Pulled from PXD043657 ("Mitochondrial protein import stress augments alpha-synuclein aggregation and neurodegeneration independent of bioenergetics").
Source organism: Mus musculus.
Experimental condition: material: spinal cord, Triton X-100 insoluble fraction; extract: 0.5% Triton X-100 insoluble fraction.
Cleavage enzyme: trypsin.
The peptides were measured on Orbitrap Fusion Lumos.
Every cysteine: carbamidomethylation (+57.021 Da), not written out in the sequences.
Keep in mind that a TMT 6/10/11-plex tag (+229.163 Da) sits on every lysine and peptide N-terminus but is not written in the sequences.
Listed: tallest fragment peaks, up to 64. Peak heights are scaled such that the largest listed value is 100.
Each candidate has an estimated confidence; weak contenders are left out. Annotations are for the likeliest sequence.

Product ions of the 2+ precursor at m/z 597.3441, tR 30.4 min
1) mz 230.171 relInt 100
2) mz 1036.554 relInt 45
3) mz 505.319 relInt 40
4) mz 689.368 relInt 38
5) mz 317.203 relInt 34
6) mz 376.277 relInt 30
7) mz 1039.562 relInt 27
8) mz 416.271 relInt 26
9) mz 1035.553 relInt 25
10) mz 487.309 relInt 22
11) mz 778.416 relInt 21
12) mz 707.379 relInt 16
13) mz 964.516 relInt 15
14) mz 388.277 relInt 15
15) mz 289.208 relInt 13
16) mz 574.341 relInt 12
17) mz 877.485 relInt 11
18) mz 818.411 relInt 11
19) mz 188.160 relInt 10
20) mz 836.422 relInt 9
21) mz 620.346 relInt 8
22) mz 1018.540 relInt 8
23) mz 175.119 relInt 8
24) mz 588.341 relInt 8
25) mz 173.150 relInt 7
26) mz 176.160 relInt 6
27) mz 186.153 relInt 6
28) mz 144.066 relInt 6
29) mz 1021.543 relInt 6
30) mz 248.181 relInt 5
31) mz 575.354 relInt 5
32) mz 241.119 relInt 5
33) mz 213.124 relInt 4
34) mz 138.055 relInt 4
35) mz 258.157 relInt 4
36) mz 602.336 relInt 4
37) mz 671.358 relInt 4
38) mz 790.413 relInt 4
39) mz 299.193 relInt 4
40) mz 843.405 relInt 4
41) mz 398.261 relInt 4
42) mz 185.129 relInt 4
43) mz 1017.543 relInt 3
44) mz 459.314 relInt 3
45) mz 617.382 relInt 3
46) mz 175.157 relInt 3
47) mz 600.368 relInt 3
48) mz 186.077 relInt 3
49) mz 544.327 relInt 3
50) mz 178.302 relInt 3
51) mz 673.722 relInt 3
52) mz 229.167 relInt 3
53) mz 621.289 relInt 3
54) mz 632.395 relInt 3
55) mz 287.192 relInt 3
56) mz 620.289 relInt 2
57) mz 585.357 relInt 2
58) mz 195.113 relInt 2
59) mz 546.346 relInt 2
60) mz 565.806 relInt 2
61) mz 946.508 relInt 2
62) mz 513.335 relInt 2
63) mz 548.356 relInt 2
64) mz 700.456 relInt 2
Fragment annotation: tag ion 230.171 | a1 289.208 | b1 317.203 | y1 376.277 | a2 388.277 | b2-H2O 398.261 | b2 416.271 | a3 459.314 | b3 487.309 | y2 505.319 | a4 546.346 | b4 574.341 | precursor-H2O++ 588.341 | y3-H2O 602.336 | y3 620.346 | b5-H2O 671.358 | b5 689.368 | y4 707.379 | y5 778.416 | a6 790.413 | b6 818.411 | y6 877.485
Likeliest peptide: SVASDEK
Conf.: 0.99
Formula: C45[13C]8H90N10[15N]2O18; Calculated mass: 1192.6705 Da; Share of listed intensity explained: 61%; Protein's organism: Mus musculus; Measured neutral mass: 1192.674 Da; Order taken from the database: none